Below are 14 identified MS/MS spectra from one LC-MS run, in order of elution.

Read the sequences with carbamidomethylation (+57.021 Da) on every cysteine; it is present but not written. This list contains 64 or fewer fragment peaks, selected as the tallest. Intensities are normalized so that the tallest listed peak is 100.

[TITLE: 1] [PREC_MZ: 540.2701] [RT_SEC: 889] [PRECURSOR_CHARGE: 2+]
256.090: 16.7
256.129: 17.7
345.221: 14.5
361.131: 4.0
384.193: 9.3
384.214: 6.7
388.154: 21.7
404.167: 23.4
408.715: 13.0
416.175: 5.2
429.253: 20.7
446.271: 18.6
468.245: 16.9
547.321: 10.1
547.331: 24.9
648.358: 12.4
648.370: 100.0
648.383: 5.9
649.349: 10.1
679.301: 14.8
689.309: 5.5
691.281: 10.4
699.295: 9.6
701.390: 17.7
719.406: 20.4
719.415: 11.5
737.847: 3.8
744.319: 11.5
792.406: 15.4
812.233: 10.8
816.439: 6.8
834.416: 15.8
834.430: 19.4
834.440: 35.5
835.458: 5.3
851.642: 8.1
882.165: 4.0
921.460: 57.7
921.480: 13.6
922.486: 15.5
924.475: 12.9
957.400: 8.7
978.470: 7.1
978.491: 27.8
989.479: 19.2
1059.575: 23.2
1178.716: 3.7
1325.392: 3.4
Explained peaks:
345.221	y3
446.271	y4
547.321	y5
648.370	y6
719.406	y7
834.430	y8
921.460	y9
978.491	y10
361.131	b4
429.253	y4-NH3
701.390	y7-H2O
408.715	y8-H2O^2+
Hits: {"TGSDATTTAVR": 0.99}
Matched intensity: 42%
From protein: Glutamate-1-semialdehyde 2,1-aminomutase (NEF87_002600, A0ABY6HS24)
Order taken from the database: A9-R11

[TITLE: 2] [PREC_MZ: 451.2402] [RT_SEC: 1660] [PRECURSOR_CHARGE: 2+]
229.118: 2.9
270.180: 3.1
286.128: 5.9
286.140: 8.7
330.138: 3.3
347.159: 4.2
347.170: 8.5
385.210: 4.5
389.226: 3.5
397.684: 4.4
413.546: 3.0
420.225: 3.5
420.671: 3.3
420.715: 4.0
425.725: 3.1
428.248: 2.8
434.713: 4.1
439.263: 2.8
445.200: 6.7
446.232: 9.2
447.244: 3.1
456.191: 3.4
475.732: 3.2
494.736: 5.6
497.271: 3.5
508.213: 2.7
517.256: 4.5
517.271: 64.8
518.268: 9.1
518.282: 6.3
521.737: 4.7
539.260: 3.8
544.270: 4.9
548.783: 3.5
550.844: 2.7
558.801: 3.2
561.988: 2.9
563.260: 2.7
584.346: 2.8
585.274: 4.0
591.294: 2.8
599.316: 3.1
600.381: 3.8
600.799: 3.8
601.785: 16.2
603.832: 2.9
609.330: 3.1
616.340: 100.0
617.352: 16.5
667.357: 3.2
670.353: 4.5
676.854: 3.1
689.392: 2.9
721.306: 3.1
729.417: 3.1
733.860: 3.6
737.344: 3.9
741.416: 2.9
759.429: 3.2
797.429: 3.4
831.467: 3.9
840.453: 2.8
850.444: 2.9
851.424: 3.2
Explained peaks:
347.170	y3
446.232	y4
517.271	y5
616.340	y6
729.417	y7
286.140	b3
385.210	b4
670.353	b7
330.138	y3-NH3
599.316	y6-NH3
270.180	int. GIV
Hits: {"DGIVAVDGR": 0.99}
Matched intensity: 49%
From protein: Acetate--CoA ligase [ADP-forming] I subunit beta (NEF87_001575, A0ABY6HPF0)
Order taken from the database: D1-G2, G8-R9

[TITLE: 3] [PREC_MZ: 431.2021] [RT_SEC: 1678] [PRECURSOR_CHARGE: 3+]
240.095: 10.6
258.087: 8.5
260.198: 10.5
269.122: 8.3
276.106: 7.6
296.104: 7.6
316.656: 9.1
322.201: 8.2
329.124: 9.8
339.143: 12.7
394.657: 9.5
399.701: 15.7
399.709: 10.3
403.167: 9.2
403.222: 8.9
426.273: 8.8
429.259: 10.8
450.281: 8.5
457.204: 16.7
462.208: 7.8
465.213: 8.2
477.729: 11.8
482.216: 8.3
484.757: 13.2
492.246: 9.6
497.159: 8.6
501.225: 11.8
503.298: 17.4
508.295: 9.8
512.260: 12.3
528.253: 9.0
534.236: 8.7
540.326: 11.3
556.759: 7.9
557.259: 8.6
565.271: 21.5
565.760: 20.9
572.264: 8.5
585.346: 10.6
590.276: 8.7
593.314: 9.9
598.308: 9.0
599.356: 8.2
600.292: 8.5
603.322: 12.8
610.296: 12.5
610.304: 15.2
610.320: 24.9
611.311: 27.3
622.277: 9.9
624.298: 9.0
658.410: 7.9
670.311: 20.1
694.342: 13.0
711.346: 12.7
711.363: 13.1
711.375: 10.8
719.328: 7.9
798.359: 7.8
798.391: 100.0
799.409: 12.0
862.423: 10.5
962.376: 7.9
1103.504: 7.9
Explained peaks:
450.281	y3
610.320	y4
711.363	y5
798.391	y6
399.701	y6^2+
484.757	y8^2+
694.342	y5-NH3
296.104	a2
Hits: {"YCGISTCFRK": 0.99}
Matched intensity: 24%
From protein: Serine--tRNA ligase (NEF87_002830, A0ABY6HSQ2)
Order taken from the database: Y1-C2, G3-I4, F8-K10

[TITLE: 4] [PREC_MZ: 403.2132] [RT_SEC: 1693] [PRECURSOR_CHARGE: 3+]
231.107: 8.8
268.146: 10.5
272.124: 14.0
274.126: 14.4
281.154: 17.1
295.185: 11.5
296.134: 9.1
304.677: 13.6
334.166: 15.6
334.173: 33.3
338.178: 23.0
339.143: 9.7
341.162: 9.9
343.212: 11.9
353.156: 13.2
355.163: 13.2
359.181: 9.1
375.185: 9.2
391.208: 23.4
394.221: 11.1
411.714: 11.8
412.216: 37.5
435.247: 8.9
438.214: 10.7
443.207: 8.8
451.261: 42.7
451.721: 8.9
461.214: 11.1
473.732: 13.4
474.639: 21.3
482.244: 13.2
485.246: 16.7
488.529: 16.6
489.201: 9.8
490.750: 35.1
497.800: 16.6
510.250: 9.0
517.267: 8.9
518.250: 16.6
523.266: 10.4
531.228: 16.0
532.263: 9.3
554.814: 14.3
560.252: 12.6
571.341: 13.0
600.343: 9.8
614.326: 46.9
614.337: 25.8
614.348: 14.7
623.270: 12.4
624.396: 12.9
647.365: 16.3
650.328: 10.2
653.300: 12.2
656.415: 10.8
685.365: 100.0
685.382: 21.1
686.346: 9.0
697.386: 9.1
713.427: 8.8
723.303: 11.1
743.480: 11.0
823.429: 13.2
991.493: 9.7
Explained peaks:
338.178	y2
451.261	y3
614.326	y4
685.365	y5
411.714	y6^2+
490.750	y8^2+
523.266	b5
517.267	b9^2+
482.244	y8-NH3^2+
296.134	int. GTH
485.246	int. HAYL
Hits: {"NLGTHAYLYR": 0.99}
Matched intensity: 31%
From protein: Uncharacterized protein (NEF87_002897, A0ABY6HW77)
Order taken from the database: N1-L2, G3-T4

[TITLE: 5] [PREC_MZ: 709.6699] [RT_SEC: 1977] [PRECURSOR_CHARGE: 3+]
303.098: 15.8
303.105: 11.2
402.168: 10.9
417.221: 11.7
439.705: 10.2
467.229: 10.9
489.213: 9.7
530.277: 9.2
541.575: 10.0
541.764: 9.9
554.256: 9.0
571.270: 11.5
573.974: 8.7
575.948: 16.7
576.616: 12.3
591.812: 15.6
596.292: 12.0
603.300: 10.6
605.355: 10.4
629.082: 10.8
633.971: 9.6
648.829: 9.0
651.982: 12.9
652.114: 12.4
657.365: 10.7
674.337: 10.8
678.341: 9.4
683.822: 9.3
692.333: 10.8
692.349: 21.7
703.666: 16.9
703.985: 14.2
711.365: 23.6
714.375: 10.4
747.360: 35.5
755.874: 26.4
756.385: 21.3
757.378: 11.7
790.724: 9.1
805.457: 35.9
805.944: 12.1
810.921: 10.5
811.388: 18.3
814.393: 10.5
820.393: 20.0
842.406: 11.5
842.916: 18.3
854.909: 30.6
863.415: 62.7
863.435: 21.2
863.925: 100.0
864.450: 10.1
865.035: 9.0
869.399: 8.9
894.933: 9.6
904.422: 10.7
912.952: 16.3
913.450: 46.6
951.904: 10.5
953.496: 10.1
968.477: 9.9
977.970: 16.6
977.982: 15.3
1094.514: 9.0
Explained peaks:
417.221	y3
953.496	y8
541.764	y9^2+
755.874	y13^2+
863.415	y15^2+
575.948	y15^3+
912.952	y16^2+
651.982	y17^3+
303.098	b2
402.168	b3
747.360	y13-NH3^2+
811.388	y14-NH3^2+
854.909	y15-NH3^2+
904.422	y16-NH3^2+
968.477	y17-H2O^2+
703.666	p-H2O^3+
703.985	p-NH3^3+
Hits: {"(+42.01)-MEVSQQSNVEHTNALQNR": 0.90}
Matched intensity: 31%
From protein: ECF transporter S component (NEF87_004509, A0ABY6I0J3)
Order taken from the database: S4-Q5, Q6-V9, H11-L15, Q16-R18

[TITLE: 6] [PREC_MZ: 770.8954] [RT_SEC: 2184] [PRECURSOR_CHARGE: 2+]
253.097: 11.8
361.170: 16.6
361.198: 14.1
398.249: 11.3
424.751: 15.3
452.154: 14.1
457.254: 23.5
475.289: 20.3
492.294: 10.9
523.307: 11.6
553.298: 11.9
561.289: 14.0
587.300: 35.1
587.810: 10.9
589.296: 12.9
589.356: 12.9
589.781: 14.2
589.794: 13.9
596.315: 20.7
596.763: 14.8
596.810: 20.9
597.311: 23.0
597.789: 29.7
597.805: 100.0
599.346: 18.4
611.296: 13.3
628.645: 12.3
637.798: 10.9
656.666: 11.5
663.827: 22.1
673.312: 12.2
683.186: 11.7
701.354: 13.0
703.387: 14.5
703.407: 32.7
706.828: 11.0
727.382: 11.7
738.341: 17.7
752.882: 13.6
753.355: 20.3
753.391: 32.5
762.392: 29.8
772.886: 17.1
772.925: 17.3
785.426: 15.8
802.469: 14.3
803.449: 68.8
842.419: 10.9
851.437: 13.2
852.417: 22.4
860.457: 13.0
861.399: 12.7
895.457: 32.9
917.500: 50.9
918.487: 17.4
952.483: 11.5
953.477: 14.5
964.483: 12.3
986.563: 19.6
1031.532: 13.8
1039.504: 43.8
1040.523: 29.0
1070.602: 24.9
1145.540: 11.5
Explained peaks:
738.341	y6
851.437	y7
952.483	y8
1039.504	y9
663.827	y12^2+
803.449	b8
785.426	b8-H2O
762.392	p-NH3^2+
Hits: {"LTSSLSTLQENYGK": 0.90}
Matched intensity: 17%
From protein: Transcription regulator TrmB N-terminal domain-containing protein (NEF87_000448, A0ABY6HLH3)
Order taken from the database: L1-T2, S3-L5, Q9-K14

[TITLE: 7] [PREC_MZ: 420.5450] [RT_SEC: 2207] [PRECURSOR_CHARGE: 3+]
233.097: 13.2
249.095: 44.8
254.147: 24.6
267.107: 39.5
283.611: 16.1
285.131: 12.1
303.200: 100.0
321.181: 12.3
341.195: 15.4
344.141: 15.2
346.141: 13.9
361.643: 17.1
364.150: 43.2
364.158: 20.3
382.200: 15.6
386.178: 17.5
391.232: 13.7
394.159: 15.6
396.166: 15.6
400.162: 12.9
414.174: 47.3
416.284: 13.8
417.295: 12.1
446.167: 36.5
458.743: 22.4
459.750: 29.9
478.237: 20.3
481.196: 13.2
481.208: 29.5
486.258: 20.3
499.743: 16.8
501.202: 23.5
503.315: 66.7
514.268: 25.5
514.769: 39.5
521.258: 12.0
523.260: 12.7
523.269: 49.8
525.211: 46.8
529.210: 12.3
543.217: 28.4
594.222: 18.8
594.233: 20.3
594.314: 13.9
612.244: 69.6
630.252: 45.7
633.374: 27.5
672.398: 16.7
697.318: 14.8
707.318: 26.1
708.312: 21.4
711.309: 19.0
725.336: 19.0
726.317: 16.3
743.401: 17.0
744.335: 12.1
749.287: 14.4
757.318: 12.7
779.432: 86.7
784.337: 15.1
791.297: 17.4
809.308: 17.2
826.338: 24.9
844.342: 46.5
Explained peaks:
303.200	y3
416.284	y4
503.315	y5
779.432	y7
458.743	y8^2+
523.269	y9^2+
382.200	y10^3+
344.141	b3
481.208	b4
757.318	b6
844.342	b7
514.268	y9-H2O^2+
826.338	b7-H2O
364.150	int. FES
396.166	int. EHF-H2O
414.174	int. EHF
501.202	int. HFES
543.217	int. EHFE
Hits: {"DVEHFESIVGK": 0.99}
Matched intensity: 40%
From protein: FAD-binding PCMH-type domain-containing protein (NEF87_004856, A0ABY6I174)
Order taken from the database: F5-E6, V9-K11

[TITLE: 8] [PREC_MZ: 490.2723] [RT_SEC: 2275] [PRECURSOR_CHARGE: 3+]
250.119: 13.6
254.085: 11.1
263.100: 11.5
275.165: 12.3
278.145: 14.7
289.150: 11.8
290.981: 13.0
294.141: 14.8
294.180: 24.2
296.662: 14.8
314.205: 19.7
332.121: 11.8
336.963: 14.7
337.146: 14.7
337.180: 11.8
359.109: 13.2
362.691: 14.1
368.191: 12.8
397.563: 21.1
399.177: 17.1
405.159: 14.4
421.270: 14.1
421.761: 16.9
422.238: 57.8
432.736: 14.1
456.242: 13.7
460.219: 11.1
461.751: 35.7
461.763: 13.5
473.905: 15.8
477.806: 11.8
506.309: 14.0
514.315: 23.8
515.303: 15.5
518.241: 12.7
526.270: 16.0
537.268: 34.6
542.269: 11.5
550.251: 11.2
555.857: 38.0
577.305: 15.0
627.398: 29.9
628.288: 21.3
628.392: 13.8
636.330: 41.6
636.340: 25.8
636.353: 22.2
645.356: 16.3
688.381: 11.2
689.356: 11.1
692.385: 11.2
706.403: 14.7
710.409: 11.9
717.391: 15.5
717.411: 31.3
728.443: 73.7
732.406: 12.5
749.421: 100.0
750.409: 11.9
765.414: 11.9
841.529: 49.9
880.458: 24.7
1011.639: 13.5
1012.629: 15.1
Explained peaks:
514.315	y4
627.398	y5
314.205	y5^2+
728.443	y6
841.529	y7
421.270	y7^2+
477.806	y8^2+
1011.639	y9
555.857	y10^2+
628.288	b6
Hits: {"DENVGILTINRPK": 0.99}
Matched intensity: 23%
From protein: 3-hydroxypropionyl-coenzyme A dehydratase (NEF87_002967, A0ABY6HT37)
Order taken from the database: D1-N3, N10-K13

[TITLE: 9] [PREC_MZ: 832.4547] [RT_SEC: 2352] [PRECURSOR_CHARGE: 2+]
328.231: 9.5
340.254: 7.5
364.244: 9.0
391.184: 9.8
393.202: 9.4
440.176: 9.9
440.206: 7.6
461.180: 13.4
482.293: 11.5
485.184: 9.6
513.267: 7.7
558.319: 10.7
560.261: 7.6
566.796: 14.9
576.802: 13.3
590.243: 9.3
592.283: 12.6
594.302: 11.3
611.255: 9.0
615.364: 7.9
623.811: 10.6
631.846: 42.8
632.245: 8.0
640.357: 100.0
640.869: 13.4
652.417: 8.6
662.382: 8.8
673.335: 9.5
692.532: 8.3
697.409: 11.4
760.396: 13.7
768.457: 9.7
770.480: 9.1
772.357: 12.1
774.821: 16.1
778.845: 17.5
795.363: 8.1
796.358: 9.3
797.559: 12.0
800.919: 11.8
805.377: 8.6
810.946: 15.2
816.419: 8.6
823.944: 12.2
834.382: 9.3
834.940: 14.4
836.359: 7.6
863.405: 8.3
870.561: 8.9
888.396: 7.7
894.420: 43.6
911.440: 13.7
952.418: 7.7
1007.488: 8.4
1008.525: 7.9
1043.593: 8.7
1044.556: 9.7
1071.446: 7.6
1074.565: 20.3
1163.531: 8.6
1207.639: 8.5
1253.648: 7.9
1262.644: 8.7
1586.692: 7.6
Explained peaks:
795.363	y7
894.420	y8
1207.639	y11
558.319	b6
770.480	b8
592.283	y5-NH3
640.357	b7-NH3
823.944	p-NH3^2+
Hits: {"KAGVTTVIVEGAEAYR": 0.90}
Matched intensity: 25%
From protein: Dihydromethanophenazine:CoB--CoM heterodisulfide reductase subunit D (NEF87_000687, A0ABY6HLL8)
Order taken from the database: K1-T5, V7-I8, E10-R16

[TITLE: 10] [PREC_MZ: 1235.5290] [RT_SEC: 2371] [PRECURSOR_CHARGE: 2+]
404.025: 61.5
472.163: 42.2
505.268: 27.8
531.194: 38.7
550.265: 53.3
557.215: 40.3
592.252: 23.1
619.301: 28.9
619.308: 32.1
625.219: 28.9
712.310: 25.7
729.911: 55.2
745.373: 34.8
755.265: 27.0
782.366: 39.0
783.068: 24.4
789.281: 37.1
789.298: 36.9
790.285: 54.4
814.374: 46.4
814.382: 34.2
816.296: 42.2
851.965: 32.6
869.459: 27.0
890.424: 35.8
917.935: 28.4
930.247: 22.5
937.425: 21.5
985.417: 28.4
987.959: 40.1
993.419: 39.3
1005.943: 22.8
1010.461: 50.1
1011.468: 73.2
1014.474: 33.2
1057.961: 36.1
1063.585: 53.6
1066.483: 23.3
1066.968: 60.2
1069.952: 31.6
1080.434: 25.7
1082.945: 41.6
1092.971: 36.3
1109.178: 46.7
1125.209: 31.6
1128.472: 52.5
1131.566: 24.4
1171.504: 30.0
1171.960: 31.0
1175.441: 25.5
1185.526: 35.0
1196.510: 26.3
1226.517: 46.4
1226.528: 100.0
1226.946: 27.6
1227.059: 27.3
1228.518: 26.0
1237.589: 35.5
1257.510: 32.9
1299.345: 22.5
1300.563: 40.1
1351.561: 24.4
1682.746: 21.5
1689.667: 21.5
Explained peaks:
505.268	y4
619.308	y5
782.366	y6
1010.461	y8
1257.510	y10
1005.943	y17^2+
531.194	b5
789.298	b7
985.417	b9
1300.563	b12
993.419	y8-NH3
1196.510	b11-NH3
1226.517	p-H2O^2+
Hits: {"SENEAEEPVDLSCPMYNQTEK": 0.99}
Matched intensity: 20%
From protein: YkgJ family cysteine cluster protein (NEF87_002833, A0ABY6HT71)
Order taken from the database: S1-E4, P8-V9, D10-L11, P14-M15, Q18-K21

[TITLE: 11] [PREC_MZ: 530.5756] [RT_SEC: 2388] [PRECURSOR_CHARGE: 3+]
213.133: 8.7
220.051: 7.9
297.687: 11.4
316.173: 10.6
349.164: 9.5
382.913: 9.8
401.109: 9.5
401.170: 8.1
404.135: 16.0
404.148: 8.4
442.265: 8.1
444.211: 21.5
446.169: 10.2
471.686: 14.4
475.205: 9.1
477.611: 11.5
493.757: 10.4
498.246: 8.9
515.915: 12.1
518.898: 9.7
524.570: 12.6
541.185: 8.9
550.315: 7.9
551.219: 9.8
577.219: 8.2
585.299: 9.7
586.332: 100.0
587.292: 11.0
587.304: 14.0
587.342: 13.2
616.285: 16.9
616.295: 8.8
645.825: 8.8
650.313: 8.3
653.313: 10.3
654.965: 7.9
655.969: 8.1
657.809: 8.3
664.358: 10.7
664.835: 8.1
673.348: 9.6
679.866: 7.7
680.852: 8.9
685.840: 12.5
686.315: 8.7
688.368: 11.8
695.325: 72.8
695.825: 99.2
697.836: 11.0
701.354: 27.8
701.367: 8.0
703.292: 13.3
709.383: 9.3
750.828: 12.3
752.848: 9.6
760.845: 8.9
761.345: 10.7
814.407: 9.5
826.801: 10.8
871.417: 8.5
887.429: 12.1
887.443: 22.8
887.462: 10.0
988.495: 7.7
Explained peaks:
586.332	y5
701.354	y6
887.443	y7
493.757	y8^2+
695.325	y11^2+
703.292	b6
657.809	y10-H2O^2+
686.315	y11-H2O^2+
750.828	y12-H2O^2+
524.570	p-H2O^3+
695.825	y11^2+ M+1
Hits: {"AEGCWVWDPEGRK": 0.90}
Matched intensity: 42%
From protein: ornithine aminotransferase (NEF87_004673, A0ABY6HXY3)
Order taken from the database: A1-E2, G3-W5, P9-K13

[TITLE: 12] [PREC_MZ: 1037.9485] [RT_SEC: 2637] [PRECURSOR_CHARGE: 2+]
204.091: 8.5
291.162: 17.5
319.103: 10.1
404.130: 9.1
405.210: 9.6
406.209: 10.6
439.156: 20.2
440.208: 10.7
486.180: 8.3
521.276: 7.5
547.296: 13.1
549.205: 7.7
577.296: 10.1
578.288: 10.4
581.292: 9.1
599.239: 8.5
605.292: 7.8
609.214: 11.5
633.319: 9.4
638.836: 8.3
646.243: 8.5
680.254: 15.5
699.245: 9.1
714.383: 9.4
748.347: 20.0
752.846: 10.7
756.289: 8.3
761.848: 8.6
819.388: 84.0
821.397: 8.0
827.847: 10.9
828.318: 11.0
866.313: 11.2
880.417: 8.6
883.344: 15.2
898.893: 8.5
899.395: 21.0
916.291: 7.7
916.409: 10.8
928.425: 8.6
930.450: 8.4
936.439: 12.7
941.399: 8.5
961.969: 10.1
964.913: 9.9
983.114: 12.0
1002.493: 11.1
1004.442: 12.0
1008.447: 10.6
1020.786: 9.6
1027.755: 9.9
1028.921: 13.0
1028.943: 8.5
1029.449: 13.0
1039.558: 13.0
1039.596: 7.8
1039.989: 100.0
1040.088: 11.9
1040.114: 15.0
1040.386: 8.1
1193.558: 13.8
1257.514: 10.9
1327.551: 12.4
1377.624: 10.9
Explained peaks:
291.162	y3
405.210	y4
633.319	y6
748.347	y7
819.388	y8
1377.624	y13
898.893	y17^2+
883.344	b8
1327.551	b12
609.214	b5-H2O
680.254	b6-H2O
866.313	b8-NH3
1028.943	p-H2O^2+
1029.449	p-H2O^2+ M+1
Hits: {"FMCSTAGQEMIADDLNSGK": 0.90}
Matched intensity: 29%
From protein: CoB--CoM heterodisulfide reductase iron-sulfur subunit A (NEF87_002030, A0ABY6HQG4)
Order taken from the database: F1-M2, C3-A6, G7-Q8, E9-I11, D14-L15, S17-K19

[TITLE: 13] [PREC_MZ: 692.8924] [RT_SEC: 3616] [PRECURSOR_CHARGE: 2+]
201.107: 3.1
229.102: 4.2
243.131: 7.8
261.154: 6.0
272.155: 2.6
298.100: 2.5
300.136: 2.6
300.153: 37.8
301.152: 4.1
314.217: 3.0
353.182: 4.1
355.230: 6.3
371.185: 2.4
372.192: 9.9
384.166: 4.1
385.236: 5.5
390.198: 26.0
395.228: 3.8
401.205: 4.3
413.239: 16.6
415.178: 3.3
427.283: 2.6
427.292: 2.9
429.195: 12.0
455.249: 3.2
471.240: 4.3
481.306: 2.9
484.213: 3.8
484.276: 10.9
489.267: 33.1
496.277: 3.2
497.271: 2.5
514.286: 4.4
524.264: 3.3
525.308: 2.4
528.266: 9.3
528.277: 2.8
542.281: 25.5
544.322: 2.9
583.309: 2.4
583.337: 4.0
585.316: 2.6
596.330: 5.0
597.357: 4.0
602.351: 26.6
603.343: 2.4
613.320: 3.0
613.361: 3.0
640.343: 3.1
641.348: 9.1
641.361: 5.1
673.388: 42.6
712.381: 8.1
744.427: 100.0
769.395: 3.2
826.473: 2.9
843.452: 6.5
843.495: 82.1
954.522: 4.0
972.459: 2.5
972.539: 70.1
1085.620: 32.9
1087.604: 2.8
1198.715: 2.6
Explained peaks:
261.154	y3
390.198	y4
489.267	y5
602.351	y6
673.388	y7
744.427	y8
843.495	y9
972.539	y10
1085.620	y11
1198.715	y12
300.153	b3
413.239	b4
542.281	b5
641.348	b6
712.381	b7
372.192	y4-H2O
585.316	y6-NH3
826.473	y9-NH3
954.522	y10-H2O
395.228	b4-H2O
524.264	b5-H2O
514.286	a5
Hits: {"ADILEVAALVEGGK": 0.99}
Matched intensity: 76%
From protein: Large ribosomal subunit protein uL11 (rpl11, A0ABY6HYH7)
Order taken from the database: A1-D2, G12-K14

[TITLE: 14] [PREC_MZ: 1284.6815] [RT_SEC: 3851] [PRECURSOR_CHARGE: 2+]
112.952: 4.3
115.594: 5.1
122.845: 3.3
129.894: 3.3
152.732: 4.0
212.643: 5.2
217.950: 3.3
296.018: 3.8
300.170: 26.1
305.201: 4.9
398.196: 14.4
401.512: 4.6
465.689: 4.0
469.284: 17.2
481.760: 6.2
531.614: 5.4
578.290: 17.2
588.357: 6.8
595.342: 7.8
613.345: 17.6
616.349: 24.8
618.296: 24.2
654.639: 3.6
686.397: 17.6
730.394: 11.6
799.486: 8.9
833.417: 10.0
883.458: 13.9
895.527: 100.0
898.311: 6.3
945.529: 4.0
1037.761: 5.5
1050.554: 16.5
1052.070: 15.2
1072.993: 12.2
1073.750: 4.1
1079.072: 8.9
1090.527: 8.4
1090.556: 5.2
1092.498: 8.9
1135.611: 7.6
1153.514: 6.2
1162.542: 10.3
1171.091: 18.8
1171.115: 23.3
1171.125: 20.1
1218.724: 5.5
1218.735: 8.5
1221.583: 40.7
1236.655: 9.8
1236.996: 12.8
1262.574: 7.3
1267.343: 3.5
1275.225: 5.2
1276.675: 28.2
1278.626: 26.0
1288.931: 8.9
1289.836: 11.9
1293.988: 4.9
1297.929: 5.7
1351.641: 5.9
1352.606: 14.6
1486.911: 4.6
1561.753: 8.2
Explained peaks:
895.527	y9
1218.735	y12
1050.554	y20^2+
1079.072	y21^2+
1135.611	y22^2+
1171.115	y23^2+
469.284	b5
616.349	b6
730.394	b7
398.196	y4-H2O
588.357	a6
Hits: {"VQALGFNTGNSCTPIIPLIVGDPGK": 0.90}
Matched intensity: 31%
From protein: 2-amino-3-ketobutyrate coenzyme A ligase (NEF87_000165, A0ABY6HKG1)
Order taken from the database: V1-Q2, T8-T13, P14-I16, P17-K25

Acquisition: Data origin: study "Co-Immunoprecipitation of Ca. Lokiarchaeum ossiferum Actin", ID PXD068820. organism=Candidatus Lokiarchaeum ossiferum. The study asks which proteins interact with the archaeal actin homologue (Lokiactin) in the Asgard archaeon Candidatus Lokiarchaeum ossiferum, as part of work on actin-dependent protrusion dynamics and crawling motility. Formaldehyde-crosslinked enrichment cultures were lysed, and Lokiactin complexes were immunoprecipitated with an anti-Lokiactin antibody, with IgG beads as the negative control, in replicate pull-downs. Sample details: material: formaldehyde-crosslinked cell lysate; treatment: IgG beads (control); extract: immunoprecipitation, on-bead digest. The proteins were cleaved with trypsin. The peptides were measured on timsTOF HT.